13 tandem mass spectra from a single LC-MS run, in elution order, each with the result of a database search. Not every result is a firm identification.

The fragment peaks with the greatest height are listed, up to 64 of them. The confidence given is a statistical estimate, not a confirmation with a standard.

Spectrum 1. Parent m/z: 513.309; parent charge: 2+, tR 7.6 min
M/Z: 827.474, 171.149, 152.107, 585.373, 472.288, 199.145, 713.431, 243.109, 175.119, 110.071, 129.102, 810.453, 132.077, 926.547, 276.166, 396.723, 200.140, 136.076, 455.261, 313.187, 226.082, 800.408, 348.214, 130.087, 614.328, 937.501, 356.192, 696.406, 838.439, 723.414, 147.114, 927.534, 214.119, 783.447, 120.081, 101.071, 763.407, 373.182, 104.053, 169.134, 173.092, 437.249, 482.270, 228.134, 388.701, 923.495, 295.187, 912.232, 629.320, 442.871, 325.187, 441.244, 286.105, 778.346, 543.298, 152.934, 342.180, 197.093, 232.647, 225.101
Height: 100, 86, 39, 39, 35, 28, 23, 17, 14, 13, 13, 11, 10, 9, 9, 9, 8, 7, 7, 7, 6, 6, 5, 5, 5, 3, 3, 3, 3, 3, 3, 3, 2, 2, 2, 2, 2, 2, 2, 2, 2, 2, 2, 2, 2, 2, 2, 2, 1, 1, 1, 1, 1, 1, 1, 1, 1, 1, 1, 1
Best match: VVNQIK(cr)TR
Confidence: near certain, 99%
Intensity explained: 70%
Backbone bonds with an ion: 7 of 7
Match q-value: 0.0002
Peak assignments: {"y6": 827.474, "a2": 171.149, "y4": 585.373, "y3": 472.288, "b2": 199.145, "y5": 713.431, "int. NQ": 243.109, "y1": 175.119, "y6-NH3": 810.453, "y7": 926.547, "y2": 276.166, "y3-NH3": 455.261, "b3": 313.187, "y5-H2O(2+)": 348.214, "int. NQI": 356.192, "y5-NH3": 696.406, "int. VN": 214.119, "immonium Q": 101.071, "b4": 441.244, "int. VNQ": 342.180}

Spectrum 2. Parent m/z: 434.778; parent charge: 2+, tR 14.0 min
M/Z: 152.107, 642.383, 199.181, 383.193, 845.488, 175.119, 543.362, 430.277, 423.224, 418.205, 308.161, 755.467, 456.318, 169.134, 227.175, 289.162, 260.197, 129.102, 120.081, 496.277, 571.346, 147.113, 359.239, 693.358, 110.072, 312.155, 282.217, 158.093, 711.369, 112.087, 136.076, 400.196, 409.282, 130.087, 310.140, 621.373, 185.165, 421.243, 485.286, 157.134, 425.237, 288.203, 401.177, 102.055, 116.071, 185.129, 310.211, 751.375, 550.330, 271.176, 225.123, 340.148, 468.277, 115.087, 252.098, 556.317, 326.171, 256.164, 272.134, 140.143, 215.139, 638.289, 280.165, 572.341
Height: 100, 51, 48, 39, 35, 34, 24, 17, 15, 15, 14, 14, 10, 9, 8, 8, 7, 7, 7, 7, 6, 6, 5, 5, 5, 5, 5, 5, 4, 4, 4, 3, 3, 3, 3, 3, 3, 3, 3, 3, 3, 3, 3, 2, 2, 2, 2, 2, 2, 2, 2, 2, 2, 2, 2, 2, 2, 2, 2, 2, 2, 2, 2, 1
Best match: IIADK(cr)IK
Confidence: near certain, 99%
Intensity explained: 35%
Backbone bonds with an ion: 6 of 6
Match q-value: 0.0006
Peak assignments: {"y5": 642.383, "a2": 199.181, "int. ADK(cr)": 383.193, "y6": 755.467, "y3": 456.318, "b2": 227.175, "y2": 260.197, "y1-H2O": 129.102, "int. IADK(cr)": 496.277, "y4": 571.346, "y1": 147.113, "y1-NH3": 130.087, "int. DK(cr)I": 425.237}

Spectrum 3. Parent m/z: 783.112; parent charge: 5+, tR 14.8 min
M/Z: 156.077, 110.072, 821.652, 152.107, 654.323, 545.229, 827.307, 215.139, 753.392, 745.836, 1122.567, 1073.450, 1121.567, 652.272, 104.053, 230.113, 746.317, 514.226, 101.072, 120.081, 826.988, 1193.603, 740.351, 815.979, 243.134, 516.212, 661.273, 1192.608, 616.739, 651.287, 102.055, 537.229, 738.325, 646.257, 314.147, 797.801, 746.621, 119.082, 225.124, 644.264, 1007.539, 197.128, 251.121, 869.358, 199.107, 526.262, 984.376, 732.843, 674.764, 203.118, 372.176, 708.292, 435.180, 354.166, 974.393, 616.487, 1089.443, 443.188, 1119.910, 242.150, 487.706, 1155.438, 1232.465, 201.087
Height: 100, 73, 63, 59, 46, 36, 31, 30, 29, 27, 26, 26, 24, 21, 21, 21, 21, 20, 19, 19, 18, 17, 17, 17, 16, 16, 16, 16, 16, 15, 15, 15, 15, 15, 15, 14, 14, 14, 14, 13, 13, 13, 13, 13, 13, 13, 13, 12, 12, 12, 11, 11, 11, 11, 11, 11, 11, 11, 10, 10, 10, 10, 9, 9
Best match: FMAHGK(cr)SM(ox)DMTQPEGEHSAHEGMEGMDMSHAESAH
Confidence: toss-up, 40%
Competing matches: FMAHGK(cr)SMDM(ox)TQPEGEHSAHEGMEGMDMSHAESAH - long shot, 30%; FMAHGK(cr)SMDMTQPEGEHSAHEGM(ox)EGMDMSHAESAH - long shot, 10%; FM(ox)AHGK(cr)SMDMTQPEGEHSAHEGMEGMDMSHAESAH - long shot, 5%; something else - long shot, 15%
Peak assignments, taking the likeliest candidate: {"y1": 156.077, "immonium H": 110.072, "y23(3+)": 821.652, "b9(2+)": 545.229, "b11-H2O(2+)": 652.272, "immonium M": 104.053, "int. TQ": 230.113, "y5": 514.226, "immonium Q": 101.072, "immonium F": 120.081, "b6": 740.351, "b13(3+)": 516.212, "b11(2+)": 661.273, "y6": 651.287, "immonium E": 102.055, "y7": 738.325, "y3": 314.147, "a2": 251.121, "y8": 869.358, "y9": 984.376, "y8(2+)": 435.180, "b9": 1089.443, "y4": 443.188, "b8(2+)": 487.706, "int. AE": 201.087}

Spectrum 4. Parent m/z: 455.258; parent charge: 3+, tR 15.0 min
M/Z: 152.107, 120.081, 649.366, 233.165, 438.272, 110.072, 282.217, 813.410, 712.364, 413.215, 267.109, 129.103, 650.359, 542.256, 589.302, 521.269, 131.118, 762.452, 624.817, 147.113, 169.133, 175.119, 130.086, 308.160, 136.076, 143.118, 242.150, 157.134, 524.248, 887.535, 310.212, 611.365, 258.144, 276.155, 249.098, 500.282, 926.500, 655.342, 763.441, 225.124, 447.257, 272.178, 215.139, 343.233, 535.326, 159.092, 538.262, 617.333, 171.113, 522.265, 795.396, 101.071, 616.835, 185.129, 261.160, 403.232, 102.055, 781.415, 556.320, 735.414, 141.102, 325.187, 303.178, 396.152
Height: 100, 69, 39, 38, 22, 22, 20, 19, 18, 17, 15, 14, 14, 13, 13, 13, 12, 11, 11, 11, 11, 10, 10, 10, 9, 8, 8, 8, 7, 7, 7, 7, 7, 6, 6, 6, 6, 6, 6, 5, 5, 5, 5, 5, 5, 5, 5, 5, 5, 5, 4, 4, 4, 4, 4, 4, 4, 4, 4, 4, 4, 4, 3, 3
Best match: LQK(cr)LTGLEHEK
Confidence: near certain, 99%
Intensity explained: 29%
Backbone bonds with an ion: 9 of 10
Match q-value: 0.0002
Peak assignments: {"b3": 438.272, "immonium H": 110.072, "y7": 813.410, "y6": 712.364, "y3": 413.215, "y1-H2O": 129.103, "y4": 542.256, "y1": 147.113, "y1-NH3": 130.086, "b2": 242.150, "y4-H2O": 524.248, "y2-H2O": 258.144, "y2": 276.155, "y8": 926.500, "y5": 655.342, "b2-NH3": 225.124, "y10-NH3(2+)": 617.333, "y7-H2O": 795.396, "immonium Q": 101.071, "y10-H2O(2+)": 616.835, "immonium E": 102.055, "int. EHE": 396.152}

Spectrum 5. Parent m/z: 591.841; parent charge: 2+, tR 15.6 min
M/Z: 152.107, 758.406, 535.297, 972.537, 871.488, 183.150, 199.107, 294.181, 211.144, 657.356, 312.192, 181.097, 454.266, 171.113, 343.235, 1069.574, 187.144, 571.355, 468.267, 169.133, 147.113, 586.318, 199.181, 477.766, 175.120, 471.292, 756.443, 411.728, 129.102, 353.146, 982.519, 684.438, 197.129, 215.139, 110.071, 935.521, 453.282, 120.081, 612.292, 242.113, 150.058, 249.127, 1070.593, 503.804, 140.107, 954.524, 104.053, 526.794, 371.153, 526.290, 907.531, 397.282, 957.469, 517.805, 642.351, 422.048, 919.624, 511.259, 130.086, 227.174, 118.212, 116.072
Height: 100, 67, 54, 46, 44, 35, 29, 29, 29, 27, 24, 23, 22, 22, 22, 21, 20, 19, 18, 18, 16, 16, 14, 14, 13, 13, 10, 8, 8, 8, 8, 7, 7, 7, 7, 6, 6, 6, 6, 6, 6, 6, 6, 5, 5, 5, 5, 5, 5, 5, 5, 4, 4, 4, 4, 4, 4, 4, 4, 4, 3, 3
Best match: LPTLTADQK(cr)K
Confidence: near certain, 98%
Intensity explained: 63%
Backbone bonds with an ion: 9 of 9
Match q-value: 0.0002
Peak assignments: {"y6": 758.406, "y9(2+)": 535.297, "y8": 972.537, "y7": 871.488, "a2": 183.150, "int. PT": 199.107, "b3-H2O": 294.181, "b2": 211.144, "y5": 657.356, "b3": 312.192, "int. PT-H2O": 181.097, "y3-NH3": 454.266, "int. PT-CO": 171.113, "y2": 343.235, "int. TL-CO": 187.144, "y1": 147.113, "y4": 586.318, "y8-H2O(2+)": 477.766, "y3": 471.292, "y1-H2O": 129.102, "int. TL-H2O": 197.129, "int. TL": 215.139, "y3-H2O": 453.282, "y8-H2O": 954.524, "y9-H2O(2+) iso1": 526.794, "y9-H2O(2+)": 526.290, "y1-NH3": 130.086}

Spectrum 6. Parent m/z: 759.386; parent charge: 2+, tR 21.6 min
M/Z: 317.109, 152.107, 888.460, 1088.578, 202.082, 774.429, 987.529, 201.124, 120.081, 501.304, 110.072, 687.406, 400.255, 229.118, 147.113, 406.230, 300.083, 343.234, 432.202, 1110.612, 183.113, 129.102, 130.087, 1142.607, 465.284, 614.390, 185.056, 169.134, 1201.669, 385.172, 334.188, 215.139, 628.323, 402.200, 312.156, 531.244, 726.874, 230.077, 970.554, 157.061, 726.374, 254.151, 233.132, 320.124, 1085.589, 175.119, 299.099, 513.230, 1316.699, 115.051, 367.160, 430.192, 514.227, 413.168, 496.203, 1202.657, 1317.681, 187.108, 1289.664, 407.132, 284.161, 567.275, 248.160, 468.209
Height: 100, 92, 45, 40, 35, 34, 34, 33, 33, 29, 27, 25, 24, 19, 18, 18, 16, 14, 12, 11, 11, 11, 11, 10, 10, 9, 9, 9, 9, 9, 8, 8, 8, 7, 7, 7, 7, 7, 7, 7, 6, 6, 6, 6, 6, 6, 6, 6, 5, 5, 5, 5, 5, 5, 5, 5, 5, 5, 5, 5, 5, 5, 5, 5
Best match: SNDLTVNC(cam)LTGK(cr)K
Confidence: near certain, 99%
Intensity explained: 55%
Backbone bonds with an ion: 10 of 12
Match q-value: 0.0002
Peak assignments: {"b3": 317.109, "y7": 888.460, "y9": 1088.578, "b2": 202.082, "y8": 987.529, "int. TV": 201.124, "y4": 501.304, "y3": 400.255, "int. DL": 229.118, "y1": 147.113, "b3-NH3": 300.083, "y2": 343.234, "int. TV-H2O": 183.113, "y1-H2O": 129.102, "y1-NH3": 130.087, "y5": 614.390, "b2-NH3": 185.056, "y10": 1201.669, "int. LT": 215.139, "a4": 402.200, "b5": 531.244, "int. ND": 230.077, "int. GK(cr)": 254.151, "b3-H2O": 299.099, "b5-H2O": 513.230, "y11": 1316.699, "b4": 430.192, "b4-NH3": 413.168}

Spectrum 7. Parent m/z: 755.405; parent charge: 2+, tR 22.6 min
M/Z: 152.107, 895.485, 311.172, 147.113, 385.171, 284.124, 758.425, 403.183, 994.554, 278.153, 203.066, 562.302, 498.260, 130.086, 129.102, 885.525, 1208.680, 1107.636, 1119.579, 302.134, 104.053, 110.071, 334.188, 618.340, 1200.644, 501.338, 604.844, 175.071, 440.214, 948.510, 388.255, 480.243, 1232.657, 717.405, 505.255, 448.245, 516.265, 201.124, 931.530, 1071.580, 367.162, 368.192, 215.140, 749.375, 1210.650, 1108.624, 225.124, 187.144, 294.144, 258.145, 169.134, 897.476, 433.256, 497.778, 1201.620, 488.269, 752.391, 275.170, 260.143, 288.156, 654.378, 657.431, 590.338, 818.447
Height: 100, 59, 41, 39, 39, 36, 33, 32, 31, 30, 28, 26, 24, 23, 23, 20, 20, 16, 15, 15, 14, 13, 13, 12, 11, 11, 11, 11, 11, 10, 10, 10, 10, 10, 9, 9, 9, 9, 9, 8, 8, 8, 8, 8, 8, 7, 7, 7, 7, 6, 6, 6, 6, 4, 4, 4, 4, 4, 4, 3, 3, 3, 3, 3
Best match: DSVTLVHK(cr)GNIMK
Confidence: very likely, 90%
Intensity explained: 66%
Backbone bonds with an ion: 10 of 12
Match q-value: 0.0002
Peak assignments: {"y7": 895.485, "y1": 147.113, "b4-H2O": 385.171, "b3-H2O": 284.124, "y6": 758.425, "b4": 403.183, "y8": 994.554, "y2": 278.153, "b2": 203.066, "y5": 562.302, "b5-H2O": 498.260, "y1-NH3": 130.086, "y1-H2O": 129.102, "y10": 1208.680, "y9": 1107.636, "b10": 1119.579, "b3": 302.134, "immonium M": 104.053, "immonium H": 110.071, "int. HK(cr)": 334.188, "y10(2+)": 604.844, "a2": 175.071, "b8": 948.510, "b11": 1232.657, "int. HK(cr)GN": 505.255, "y7(2+)": 448.245, "b5": 516.265, "int. VT": 201.124, "int. K(cr)GN": 368.192, "int. TL": 215.140, "int. TL-CO": 187.144, "int. VHK(cr)": 433.256, "y8(2+)": 497.778, "a5": 488.269, "b7": 752.391, "y2-H2O": 260.143, "int. SVT": 288.156, "y11(2+)": 654.378}

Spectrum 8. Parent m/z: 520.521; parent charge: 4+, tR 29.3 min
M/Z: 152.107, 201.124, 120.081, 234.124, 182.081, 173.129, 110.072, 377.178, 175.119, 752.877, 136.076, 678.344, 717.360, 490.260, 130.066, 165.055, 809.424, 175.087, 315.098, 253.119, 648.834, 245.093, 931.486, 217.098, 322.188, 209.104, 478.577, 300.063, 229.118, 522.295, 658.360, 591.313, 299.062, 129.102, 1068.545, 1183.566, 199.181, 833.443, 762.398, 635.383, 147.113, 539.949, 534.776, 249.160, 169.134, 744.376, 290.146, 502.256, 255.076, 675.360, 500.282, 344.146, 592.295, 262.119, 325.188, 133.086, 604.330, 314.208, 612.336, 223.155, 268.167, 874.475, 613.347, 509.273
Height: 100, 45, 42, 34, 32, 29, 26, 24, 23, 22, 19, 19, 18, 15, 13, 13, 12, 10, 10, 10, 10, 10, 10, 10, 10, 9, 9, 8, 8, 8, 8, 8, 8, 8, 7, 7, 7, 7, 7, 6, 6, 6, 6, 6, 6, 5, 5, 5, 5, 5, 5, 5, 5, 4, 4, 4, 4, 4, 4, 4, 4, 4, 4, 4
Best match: NFSIIAHIDHGK(cr)STLSDR
Confidence: near certain, 99%
Intensity explained: 55%
Backbone bonds with an ion: 15 of 17
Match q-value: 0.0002
Peak assignments: {"int. SI": 201.124, "immonium F": 120.081, "a2": 234.124, "int. SI-CO": 173.129, "immonium H": 110.072, "y3": 377.178, "y1": 175.119, "y13(2+)": 752.877, "y6": 678.344, "y12(2+)": 717.360, "y4": 490.260, "y14(2+)": 809.424, "y11(2+)": 648.834, "b2-NH3": 245.093, "y8": 931.486, "int. IAH": 322.188, "int. AH": 209.104, "y12(3+)": 478.577, "int. ID": 229.118, "y5": 591.313, "y9": 1068.545, "y10": 1183.566, "y14(3+)": 539.949, "y9(2+)": 534.776, "y13-NH3(2+)": 744.376, "y2": 290.146, "y13(3+)": 502.256, "y10(2+)": 592.295, "b2": 262.119, "int. SII": 314.208, "y7": 874.475}

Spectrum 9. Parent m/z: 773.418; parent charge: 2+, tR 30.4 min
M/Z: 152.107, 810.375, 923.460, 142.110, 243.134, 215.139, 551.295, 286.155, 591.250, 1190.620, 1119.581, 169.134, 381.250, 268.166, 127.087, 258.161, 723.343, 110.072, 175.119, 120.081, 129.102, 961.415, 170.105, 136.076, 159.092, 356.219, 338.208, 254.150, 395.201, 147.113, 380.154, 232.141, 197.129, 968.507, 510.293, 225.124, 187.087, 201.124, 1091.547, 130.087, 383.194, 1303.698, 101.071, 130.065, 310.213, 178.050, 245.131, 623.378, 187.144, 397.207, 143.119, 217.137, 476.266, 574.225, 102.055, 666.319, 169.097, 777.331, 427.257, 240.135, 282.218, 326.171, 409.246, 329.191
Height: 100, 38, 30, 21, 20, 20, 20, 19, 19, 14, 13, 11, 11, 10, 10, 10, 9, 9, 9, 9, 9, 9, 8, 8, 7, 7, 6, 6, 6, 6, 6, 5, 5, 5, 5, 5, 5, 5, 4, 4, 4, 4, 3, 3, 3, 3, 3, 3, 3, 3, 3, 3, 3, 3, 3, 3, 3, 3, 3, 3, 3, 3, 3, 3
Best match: EIIAK(cr)ISGDGVYGR
Confidence: near certain, 99%
Intensity explained: 40%
Backbone bonds with an ion: 11 of 13
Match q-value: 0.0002
Peak assignments: {"y8": 810.375, "y9": 923.460, "b2": 243.134, "a2": 215.139, "y5": 551.295, "y11": 1190.620, "y10": 1119.581, "int. IAK(cr)": 381.250, "y7": 723.343, "y1": 175.119, "immonium Y": 136.076, "b3": 356.219, "b3-H2O": 338.208, "y3": 395.201, "y2": 232.141, "b2-H2O": 225.124, "y12": 1303.698, "b5": 623.378, "a1": 102.055, "y6": 666.319, "b4": 427.257, "b4-H2O": 409.246}

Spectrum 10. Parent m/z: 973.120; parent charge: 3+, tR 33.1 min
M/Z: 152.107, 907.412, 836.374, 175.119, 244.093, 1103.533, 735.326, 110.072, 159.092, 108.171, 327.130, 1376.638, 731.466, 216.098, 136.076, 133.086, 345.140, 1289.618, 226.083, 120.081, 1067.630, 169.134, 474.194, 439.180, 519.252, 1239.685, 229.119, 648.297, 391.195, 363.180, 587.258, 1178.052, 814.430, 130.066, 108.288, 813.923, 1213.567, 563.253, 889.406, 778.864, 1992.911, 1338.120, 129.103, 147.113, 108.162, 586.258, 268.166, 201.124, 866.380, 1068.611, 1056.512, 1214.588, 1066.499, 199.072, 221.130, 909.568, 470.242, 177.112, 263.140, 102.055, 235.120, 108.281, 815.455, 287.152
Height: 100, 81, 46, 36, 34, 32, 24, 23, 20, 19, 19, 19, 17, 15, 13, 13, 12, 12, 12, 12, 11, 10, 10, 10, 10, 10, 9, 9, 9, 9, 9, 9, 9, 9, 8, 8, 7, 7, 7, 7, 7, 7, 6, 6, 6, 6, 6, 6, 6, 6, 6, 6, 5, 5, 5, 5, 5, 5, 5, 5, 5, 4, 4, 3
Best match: NETFAPQHPDQYLSWK(cr)ATSEQSER
Confidence: near certain, 99%
Intensity explained: 60%
Backbone bonds with an ion: 15 of 23
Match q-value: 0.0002
Peak assignments: {"y8": 907.412, "y7": 836.374, "y1": 175.119, "b2": 244.093, "y9": 1103.533, "y6": 735.326, "immonium H": 110.072, "immonium W": 159.092, "b3-H2O": 327.130, "y11": 1376.638, "a2": 216.098, "immonium Y": 136.076, "b3": 345.140, "y10": 1289.618, "b2-H2O": 226.083, "immonium F": 120.081, "b4-H2O": 474.194, "y4": 519.252, "y5": 648.297, "y3": 391.195, "int. PQH": 363.180, "y19(2+)": 1178.052, "y20(2+)": 1213.567, "b5": 563.253, "y8-H2O": 889.406, "y16": 1992.911, "int. K(cr)A": 268.166, "int. LS": 201.124, "int. SWK(cr)": 470.242, "immonium E": 102.055, "int. HP": 235.120}

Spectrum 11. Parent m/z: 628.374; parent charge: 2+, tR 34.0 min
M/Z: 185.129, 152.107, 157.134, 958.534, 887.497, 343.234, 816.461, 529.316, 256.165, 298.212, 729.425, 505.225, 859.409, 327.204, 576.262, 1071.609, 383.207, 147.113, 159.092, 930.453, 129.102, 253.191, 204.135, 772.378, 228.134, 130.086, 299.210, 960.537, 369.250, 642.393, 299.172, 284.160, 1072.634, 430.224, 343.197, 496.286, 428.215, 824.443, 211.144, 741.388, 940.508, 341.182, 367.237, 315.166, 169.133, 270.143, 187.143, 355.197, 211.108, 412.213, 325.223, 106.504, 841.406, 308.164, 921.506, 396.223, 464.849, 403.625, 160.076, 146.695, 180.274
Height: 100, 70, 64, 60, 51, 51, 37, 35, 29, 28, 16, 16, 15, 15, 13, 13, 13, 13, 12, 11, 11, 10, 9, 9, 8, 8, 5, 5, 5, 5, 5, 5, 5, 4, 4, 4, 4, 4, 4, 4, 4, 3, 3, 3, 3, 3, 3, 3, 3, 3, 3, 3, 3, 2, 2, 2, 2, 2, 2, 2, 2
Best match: LAIAASSLWK(cr)K
Confidence: near certain, 99%
Intensity explained: 69%
Backbone bonds with an ion: 9 of 10
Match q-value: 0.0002
Peak assignments: {"b2": 185.129, "a2": 157.134, "y8": 958.534, "y7": 887.497, "y2": 343.234, "y6": 816.461, "y3": 529.316, "int. AIA": 256.165, "b3": 298.212, "y5": 729.425, "int. AIAA": 327.204, "y9": 1071.609, "int. WK(cr)": 383.207, "y1": 147.113, "immonium W": 159.092, "y1-H2O": 129.102, "y1-NH3": 130.086, "b4": 369.250, "y4": 642.393, "int. IAAS": 343.197, "y2-H2O": 325.223}

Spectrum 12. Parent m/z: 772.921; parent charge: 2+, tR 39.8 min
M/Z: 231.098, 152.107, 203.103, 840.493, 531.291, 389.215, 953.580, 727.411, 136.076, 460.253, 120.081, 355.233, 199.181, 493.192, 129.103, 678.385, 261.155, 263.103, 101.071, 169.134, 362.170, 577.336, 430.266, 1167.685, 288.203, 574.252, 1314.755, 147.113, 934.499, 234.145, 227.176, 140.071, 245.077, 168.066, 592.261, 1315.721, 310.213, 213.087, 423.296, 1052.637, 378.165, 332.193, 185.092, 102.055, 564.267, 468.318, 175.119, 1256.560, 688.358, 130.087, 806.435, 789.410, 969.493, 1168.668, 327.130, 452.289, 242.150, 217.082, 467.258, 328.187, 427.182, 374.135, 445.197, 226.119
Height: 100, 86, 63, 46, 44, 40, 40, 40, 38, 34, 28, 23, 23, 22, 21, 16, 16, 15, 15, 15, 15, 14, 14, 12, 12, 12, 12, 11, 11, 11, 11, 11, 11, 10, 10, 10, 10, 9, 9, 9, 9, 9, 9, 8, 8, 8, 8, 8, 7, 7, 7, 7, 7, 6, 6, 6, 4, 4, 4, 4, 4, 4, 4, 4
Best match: TEFDVILK(cr)AAGANK
Confidence: near certain, 99%
Intensity explained: 64%
Backbone bonds with an ion: 12 of 13
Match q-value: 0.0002
Peak assignments: {"b2": 231.098, "a2": 203.103, "y8": 840.493, "y6": 531.291, "y4": 389.215, "y9": 953.580, "y7": 727.411, "y5": 460.253, "immonium F": 120.081, "int. IL-CO": 199.181, "b4": 493.192, "y1-H2O": 129.103, "y2": 261.155, "int. FD": 263.103, "int. FDV": 362.170, "y11": 1167.685, "b5-H2O": 574.252, "y12": 1314.755, "y1": 147.113, "int. IL": 227.176, "b5": 592.261, "int. LK(cr)": 310.213, "b2-H2O": 213.087, "int. ILK(cr)": 423.296, "y10": 1052.637, "b3": 378.165, "y3": 332.193, "immonium E": 102.055, "a5": 564.267, "y1-NH3": 130.087, "int. LK(cr)AA": 452.289, "int. DVI": 328.187}

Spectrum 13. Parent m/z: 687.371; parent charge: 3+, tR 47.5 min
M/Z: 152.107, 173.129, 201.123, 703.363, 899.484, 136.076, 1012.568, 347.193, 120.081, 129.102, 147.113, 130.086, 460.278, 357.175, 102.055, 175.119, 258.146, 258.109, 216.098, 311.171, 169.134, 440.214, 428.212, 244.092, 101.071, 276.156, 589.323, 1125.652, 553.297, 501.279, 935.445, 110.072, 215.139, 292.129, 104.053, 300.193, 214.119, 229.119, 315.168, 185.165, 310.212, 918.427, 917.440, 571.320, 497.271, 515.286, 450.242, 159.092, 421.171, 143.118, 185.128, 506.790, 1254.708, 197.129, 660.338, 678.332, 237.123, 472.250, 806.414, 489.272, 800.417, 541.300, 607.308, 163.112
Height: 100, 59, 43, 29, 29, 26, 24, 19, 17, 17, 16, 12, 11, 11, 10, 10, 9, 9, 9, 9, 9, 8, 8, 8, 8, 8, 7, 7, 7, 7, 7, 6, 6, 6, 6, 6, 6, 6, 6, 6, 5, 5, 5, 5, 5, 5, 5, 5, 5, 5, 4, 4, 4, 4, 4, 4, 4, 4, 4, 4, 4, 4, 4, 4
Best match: SLVNTYQEILK(cr)NELAEK
Confidence: near certain, 99%
Intensity explained: 69%
Backbone bonds with an ion: 13 of 16
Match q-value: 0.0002
Peak assignments: {"a2": 173.129, "b2": 201.123, "y6": 703.363, "y7": 899.484, "immonium Y": 136.076, "y8": 1012.568, "y3": 347.193, "y1-H2O": 129.102, "y1": 147.113, "y1-NH3": 130.086, "y4": 460.278, "int. NEL": 357.175, "immonium E": 102.055, "y2-H2O": 258.146, "int. QE": 258.109, "int. NT": 216.098, "int. K(cr)N": 311.171, "int. K(cr)NE": 440.214, "int. NELA": 428.212, "int. NE": 244.092, "immonium Q": 101.071, "y2": 276.156, "y5": 589.323, "y9": 1125.652, "int. LK(cr)NE": 553.297, "b8": 935.445, "int. YQ": 292.129, "b3": 300.193, "int. VN": 214.119, "int. VNT": 315.168, "int. LK(cr)": 310.212, "b8-NH3": 918.427, "b8-H2O": 917.440, "b5-H2O": 497.271, "b5": 515.286, "y7(2+)": 450.242, "int. YQE": 421.171, "int. LA": 185.128, "y8(2+)": 506.790, "y10": 1254.708, "b6-H2O": 660.338, "b7": 806.414}

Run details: The sample material stems from Escherichia coli. The study asks whether lysine crotonylation occurs in Escherichia coli and how the crotonyltransferase YjgM affects polymyxin resistance through crotonylation of PmrA. Crotonylated peptides were enriched from whole-cell protein digests and analysed by LC-MS/MS. Only one wild-type run is deposited here. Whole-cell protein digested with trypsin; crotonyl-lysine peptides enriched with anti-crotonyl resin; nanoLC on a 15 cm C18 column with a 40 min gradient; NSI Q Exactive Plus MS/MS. enzyme=trypsin. These are HCD spectra.